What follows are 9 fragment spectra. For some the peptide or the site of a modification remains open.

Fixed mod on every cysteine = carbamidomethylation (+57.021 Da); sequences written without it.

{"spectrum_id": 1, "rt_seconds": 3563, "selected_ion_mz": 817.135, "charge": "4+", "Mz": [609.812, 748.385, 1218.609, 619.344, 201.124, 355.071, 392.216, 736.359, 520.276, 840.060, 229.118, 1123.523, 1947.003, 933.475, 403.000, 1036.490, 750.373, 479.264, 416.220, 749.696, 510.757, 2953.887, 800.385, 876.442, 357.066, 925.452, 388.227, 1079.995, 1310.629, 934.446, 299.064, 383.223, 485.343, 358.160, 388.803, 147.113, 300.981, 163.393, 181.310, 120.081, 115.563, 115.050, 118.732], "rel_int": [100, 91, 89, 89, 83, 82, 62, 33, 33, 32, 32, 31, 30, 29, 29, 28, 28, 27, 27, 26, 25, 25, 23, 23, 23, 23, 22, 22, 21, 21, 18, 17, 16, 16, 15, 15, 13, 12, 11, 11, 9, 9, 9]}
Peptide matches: {"DIENQYETQITQIEHEVSSSGQEVQSSAK picked at isotope +1": 0.80, "anything else": 0.20}
Peak labels: 147.113 (y1); 201.124 (a2); 229.118 (b2); 358.160 (b3); 392.216 (y4); 510.757 (y10++); 520.276 (y5); 619.344 (y6); 748.385 (y7); 876.442 (y8); 933.475 (y9)

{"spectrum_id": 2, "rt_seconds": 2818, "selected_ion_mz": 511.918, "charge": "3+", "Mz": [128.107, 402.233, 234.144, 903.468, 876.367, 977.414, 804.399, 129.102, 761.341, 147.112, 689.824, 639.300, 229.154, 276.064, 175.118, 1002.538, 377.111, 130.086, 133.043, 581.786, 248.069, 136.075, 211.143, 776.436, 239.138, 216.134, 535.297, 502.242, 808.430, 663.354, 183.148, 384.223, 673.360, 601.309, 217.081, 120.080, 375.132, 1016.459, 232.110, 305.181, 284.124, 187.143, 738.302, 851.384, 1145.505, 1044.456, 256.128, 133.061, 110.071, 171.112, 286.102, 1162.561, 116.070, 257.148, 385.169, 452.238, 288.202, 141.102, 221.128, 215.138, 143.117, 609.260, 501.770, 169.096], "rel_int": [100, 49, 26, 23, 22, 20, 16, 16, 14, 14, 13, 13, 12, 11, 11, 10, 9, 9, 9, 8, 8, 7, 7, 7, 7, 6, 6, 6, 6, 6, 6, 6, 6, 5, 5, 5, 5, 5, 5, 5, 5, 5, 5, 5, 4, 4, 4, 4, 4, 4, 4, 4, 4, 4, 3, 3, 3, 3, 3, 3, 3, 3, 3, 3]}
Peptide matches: {"[+42.0106]-LTDCVVMRDPASK": 0.99}
Peak labels: 128.107 (a1); 129.102 (y1-H2O); 130.086 (y1-NH3); 133.043 (imm(C(cam))); 141.102 (internal PA-CO); 147.112 (y1); 169.096 (internal PA); 216.134 (y2-H2O); 217.081 (internal TD); 229.154 (a2); 234.144 (y2); 239.138 (b2-H2O); 248.069 (internal DC-CO); 256.128 (internal PAS); 257.148 (b2); 276.064 (internal DC); 284.124 (internal DPA); 305.181 (y3); 375.132 (internal DCV); 377.111 (internal TDC); 384.223 (y4-H2O); 402.233 (y4); 452.238 (y8++); 501.770 (y9++); 502.242 (internal VMRD); 581.786 (y10++); 639.300 (y11++); 673.360 (y6); 689.824 (y12++); 804.399 (y7); 903.468 (y8); 1002.538 (y9); 1162.561 (y10)

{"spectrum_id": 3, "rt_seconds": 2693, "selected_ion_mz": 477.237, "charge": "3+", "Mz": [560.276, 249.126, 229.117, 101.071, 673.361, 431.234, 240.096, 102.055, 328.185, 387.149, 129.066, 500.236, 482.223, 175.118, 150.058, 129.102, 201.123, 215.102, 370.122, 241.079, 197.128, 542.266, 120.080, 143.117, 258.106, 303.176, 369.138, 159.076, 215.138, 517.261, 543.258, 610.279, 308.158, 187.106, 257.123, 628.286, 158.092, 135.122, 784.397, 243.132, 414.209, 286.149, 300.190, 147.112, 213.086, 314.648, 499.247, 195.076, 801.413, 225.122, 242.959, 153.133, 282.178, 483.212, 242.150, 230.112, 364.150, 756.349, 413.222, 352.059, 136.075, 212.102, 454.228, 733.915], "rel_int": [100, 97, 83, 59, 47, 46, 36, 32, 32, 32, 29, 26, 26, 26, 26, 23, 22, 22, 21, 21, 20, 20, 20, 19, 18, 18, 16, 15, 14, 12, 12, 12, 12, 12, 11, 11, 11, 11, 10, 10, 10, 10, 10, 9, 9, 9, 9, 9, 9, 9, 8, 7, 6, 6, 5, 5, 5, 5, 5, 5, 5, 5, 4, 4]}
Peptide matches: {"QEELQQLEQQR picked at isotope +1": 0.90}
Peak labels: 101.071 (a1); 102.055 (imm(E)); 158.092 (y1-NH3); 175.118 (y1); 215.138 (internal EL-CO); 225.122 (internal EL-H2O); 230.112 (a2); 240.096 (b2-H2O); 241.079 (b2-NH3); 242.150 (internal LQ); 243.132 (internal EL); 257.123 (internal QQ); 258.106 (b2); 286.149 (y2-NH3); 303.176 (y2); 369.138 (b3-H2O); 370.122 (b3-NH3); 387.149 (b3); 413.222 (y3-H2O); 414.209 (y3-NH3); 431.234 (y3); 482.223 (b4-H2O); 483.212 (b4-NH3); 499.247 (internal ELQQ); 500.236 (b4); 542.266 (y4-H2O); 560.276 (y4); 610.279 (b5-H2O); 628.286 (b5); 673.361 (y5); 756.349 (b6); 784.397 (y6-NH3); 801.413 (y6)

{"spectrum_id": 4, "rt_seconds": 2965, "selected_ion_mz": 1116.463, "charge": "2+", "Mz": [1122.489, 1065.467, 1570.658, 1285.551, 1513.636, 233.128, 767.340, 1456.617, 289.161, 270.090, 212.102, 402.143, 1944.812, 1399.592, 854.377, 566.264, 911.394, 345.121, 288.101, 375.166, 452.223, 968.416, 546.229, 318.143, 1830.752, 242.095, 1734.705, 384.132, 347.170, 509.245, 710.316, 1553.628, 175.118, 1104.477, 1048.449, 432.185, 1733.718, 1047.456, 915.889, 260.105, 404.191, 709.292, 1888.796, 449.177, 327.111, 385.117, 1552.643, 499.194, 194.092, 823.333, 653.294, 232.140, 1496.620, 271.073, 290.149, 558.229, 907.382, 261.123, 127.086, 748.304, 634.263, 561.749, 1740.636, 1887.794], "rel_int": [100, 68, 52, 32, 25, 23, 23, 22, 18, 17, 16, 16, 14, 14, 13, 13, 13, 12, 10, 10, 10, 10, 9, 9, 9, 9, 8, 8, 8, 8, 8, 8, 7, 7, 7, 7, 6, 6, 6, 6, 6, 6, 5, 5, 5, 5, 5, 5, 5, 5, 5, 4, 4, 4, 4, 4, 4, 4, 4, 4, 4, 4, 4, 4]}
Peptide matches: {"[+42.0106]-NMGGPYGGGNYGPGGSGGSGGYGGR": 0.99}
Peak labels: 175.118 (y1); 212.102 (internal GGP); 232.140 (y2); 233.128 (internal PY-CO); 260.105 (a2); 261.123 (internal PY); 270.090 (b2-H2O); 271.073 (b2-NH3); 288.101 (b2); 289.161 (y3); 318.143 (internal GPY); 327.111 (b3-H2O); 345.121 (b3); 375.166 (internal GGPY); 384.132 (b4-H2O); 385.117 (b4-NH3); 402.143 (b4); 432.185 (internal NYGP); 452.223 (y4); 499.194 (b5); 509.245 (y5); 546.229 (internal PYGGGN); 561.749 (y14++); 566.264 (y6); 653.294 (y7); 710.316 (y8); 767.340 (y9); 854.377 (y10); 907.382 (y21-NH3++); 911.394 (y11); 915.889 (y21++); 968.416 (y12); 1047.456 (y13-H2O); 1048.449 (y13-NH3); 1065.467 (y13); 1104.477 (y14-H2O); 1122.489 (y14); 1285.551 (y15); 1399.592 (y16); 1456.617 (y17); 1496.620 (y18-NH3); 1513.636 (y18); 1552.643 (y19-H2O); 1553.628 (y19-NH3); 1570.658 (y19); 1733.718 (y20); 1887.794 (y22); 1888.796 (y22 isotope); 1944.812 (y23)

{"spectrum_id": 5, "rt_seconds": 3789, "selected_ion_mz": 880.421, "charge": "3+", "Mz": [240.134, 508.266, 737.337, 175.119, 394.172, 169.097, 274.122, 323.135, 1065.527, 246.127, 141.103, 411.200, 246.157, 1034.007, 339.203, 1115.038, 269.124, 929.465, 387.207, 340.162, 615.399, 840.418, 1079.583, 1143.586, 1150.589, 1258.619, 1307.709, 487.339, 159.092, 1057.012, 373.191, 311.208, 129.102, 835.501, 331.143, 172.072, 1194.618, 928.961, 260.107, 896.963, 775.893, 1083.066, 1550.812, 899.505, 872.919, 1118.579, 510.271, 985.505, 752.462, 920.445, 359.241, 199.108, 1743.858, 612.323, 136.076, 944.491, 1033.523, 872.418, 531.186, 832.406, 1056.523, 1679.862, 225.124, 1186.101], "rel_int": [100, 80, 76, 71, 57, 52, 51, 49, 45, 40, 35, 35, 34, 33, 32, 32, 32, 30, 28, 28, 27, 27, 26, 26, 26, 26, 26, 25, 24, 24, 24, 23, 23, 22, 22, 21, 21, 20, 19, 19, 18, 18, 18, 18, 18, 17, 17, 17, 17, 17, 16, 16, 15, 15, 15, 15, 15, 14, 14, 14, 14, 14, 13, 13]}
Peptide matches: {"GNPAAVCLLENELDEDM[+15.9949]HQKIAR": 0.99}
Peak labels: 172.072 (b2); 175.119 (y1); 240.134 (internal PAA); 246.157 (y2); 269.124 (b3); 323.135 (b4-NH3); 331.143 (internal AVC); 339.203 (internal PAAV); 340.162 (b4); 359.241 (y3); 373.191 (internal VCL); 387.207 (internal CLL); 394.172 (b5-NH3); 411.200 (b5); 487.339 (y4); 510.271 (b6); 612.323 (internal PAAVCL); 615.399 (y5); 752.462 (y6); 872.418 (y14++); 872.919 (y14++ isotope); 899.505 (y7); 920.445 (y15-NH3++); 928.961 (y15++); 929.465 (y15++ isotope); 985.505 (y16++); 1056.523 (y17-H2O++); 1057.012 (y17-NH3++); 1065.527 (y17++); 1115.038 (y18++); 1143.586 (y9); 1186.101 (y20++)

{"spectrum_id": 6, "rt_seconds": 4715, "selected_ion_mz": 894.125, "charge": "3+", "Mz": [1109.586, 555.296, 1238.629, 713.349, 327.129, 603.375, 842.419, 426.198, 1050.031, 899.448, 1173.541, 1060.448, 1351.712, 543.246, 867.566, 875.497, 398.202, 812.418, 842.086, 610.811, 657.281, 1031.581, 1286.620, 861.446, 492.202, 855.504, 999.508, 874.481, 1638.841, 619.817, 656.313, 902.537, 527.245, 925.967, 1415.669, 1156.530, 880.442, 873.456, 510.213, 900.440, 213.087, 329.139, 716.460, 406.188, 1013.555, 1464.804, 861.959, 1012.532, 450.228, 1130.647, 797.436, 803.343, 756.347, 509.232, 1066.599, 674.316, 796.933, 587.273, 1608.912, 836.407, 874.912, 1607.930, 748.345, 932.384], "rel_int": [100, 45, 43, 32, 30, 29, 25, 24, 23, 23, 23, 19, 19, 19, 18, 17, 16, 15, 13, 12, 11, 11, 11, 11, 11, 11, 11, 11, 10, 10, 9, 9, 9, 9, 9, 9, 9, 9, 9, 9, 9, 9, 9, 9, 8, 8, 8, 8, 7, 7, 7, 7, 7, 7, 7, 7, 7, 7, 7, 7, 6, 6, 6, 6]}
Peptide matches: {"[+43.0058]-LPDNVTFEEGALIEPLSVGIHACR": 0.90}
Peak labels: 213.087 (internal PD); 327.129 (internal PDN); 398.202 (y7-NH3++); 406.188 (y3); 426.198 (internal PDNV); 450.228 (y8++); 527.245 (internal PDNVT); 543.246 (y4); 555.296 (y10++); 610.811 (y11-H2O++); 619.817 (y11++); 674.316 (internal PDNVTF); 713.349 (y6); 796.933 (y15++); 797.436 (y15++ isotope); 812.418 (y7); 842.086 (y23+++); 842.419 (y23+++ isotope); 861.446 (y16++); 899.448 (y8); 925.967 (y17++); 999.508 (y18++); 1012.532 (y9); 1050.031 (y19++); 1109.586 (y10); 1238.629 (y11); 1351.712 (y12); 1464.804 (y13)

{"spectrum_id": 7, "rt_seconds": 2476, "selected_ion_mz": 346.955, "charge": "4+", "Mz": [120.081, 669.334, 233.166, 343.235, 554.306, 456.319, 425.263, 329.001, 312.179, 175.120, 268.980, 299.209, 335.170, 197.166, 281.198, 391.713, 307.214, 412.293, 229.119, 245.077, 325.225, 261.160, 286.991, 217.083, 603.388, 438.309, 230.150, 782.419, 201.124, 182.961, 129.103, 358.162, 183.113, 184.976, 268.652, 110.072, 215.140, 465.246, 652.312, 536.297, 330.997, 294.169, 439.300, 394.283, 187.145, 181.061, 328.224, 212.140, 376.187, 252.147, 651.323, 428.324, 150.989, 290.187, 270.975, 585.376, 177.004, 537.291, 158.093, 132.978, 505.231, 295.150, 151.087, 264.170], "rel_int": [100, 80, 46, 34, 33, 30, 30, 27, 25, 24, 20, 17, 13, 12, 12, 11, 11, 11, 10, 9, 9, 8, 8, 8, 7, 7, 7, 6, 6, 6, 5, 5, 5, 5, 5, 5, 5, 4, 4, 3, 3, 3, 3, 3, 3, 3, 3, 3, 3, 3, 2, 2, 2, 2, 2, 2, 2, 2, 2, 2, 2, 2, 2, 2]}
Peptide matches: {"KTILFIDEIHR": 0.99}
Peak labels: 110.072 (imm(H)); 120.081 (imm(F)); 158.093 (y1-NH3); 175.120 (y1); 187.145 (internal TI-CO); 201.124 (internal ID-CO); 212.140 (b2-H2O); 215.140 (internal TI); 217.083 (internal DE-CO); 229.119 (internal ID); 230.150 (b2); 233.166 (internal LF-CO); 245.077 (internal DE); 261.160 (internal LF); 268.652 (y4-H2O++); 294.169 (y2-H2O); 295.150 (y2-NH3); 312.179 (y2); 325.225 (b3-H2O); 328.224 (internal TIL); 335.170 (y5++); 343.235 (b3); 358.162 (internal IDE); 376.187 (internal FID); 391.713 (y6++); 425.263 (y3); 428.324 (a4); 438.309 (b4-H2O); 456.319 (b4); 465.246 (y7++); 505.231 (internal FIDE); 536.297 (y4-H2O); 554.306 (y4); 585.376 (b5-H2O); 603.388 (b5); 651.323 (y5-H2O); 652.312 (y5-NH3); 669.334 (y5); 782.419 (y6)

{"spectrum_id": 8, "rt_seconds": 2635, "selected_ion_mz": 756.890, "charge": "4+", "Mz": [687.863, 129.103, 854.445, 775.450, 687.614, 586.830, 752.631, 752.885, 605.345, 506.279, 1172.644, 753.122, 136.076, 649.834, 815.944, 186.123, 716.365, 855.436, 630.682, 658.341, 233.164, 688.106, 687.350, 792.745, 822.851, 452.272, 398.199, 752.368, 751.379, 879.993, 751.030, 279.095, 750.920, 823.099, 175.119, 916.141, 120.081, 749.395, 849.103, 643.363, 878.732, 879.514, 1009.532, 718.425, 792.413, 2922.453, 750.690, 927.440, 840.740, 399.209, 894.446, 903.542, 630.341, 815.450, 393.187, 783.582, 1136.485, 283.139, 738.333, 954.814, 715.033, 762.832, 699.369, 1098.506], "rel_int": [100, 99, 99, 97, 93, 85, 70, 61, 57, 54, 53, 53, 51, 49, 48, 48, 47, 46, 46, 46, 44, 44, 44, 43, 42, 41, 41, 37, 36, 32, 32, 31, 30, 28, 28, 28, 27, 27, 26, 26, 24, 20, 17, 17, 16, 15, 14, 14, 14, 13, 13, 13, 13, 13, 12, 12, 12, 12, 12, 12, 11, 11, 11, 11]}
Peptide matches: {"YDGKWEVEEMKESKLPGDKGLVLMSR": 0.99}
Peak labels: 136.076 (imm(Y)); 175.119 (y1); 186.123 (internal GK); 279.095 (b2); 393.187 (y3); 398.199 (internal PGDK); 452.272 (y8++); 506.279 (y4); 586.830 (y11++); 605.345 (y5); 630.341 (y17+++); 643.363 (y12++); 716.365 (y19+++); 718.425 (y6); 749.395 (y20+++); 750.690 (b19+++); 750.920 (y14++); 751.030 (b19+++ isotope); 752.368 (prec-H2O++++); 752.631 (prec-NH3++++); 752.885 (prec-NH3++++ isotope); 762.832 (b12++); 775.450 (y7); 792.413 (y21+++); 792.745 (y21+++ isotope); 815.450 (y15++); 854.445 (y22+++); 879.514 (y16++); 903.542 (y8); 916.141 (y24+++); 1009.532 (y18++); 1136.485 (b9); 1172.644 (y11)

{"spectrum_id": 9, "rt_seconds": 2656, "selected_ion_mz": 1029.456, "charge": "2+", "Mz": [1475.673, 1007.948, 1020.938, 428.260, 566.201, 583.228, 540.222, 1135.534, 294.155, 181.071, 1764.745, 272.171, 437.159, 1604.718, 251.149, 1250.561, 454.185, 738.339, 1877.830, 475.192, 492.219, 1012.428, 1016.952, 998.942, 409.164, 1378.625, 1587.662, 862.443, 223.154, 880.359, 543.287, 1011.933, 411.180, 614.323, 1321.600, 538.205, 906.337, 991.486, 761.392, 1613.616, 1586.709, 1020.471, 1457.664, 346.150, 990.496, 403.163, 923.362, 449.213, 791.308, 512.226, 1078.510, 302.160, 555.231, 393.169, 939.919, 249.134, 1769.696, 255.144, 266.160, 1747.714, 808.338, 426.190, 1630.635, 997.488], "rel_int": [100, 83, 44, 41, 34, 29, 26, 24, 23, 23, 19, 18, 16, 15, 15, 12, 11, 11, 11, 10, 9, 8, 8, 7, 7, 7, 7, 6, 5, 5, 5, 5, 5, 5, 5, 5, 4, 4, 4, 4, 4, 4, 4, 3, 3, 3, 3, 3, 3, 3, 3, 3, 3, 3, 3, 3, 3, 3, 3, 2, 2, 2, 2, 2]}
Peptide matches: {"[+43.0058]-HLCEPGADGSETFADGVPR": 0.99}
Peak labels: 181.071 (b1); 255.144 (y2-NH3); 266.160 (a2); 272.171 (y2); 294.155 (b2); 403.163 (internal LCE); 426.190 (a3); 428.260 (y4); 454.185 (b3); 543.287 (y5); 555.231 (a4); 583.228 (b4); 614.323 (y6); 738.339 (y15++); 761.392 (y7); 808.338 (b7); 862.443 (y8); 923.362 (b8); 991.486 (y9); 1020.938 (prec-NH3++); 1078.510 (y10); 1135.534 (y11); 1250.561 (y12); 1321.600 (y13); 1378.625 (y14); 1457.664 (y15-H2O); 1475.673 (y15); 1586.709 (y16-H2O); 1604.718 (y16); 1630.635 (b15); 1747.714 (y17-NH3); 1764.745 (y17); 1877.830 (y18)

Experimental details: Species: Homo sapiens. enzyme=trypsin. Fragmentation technique: HCD.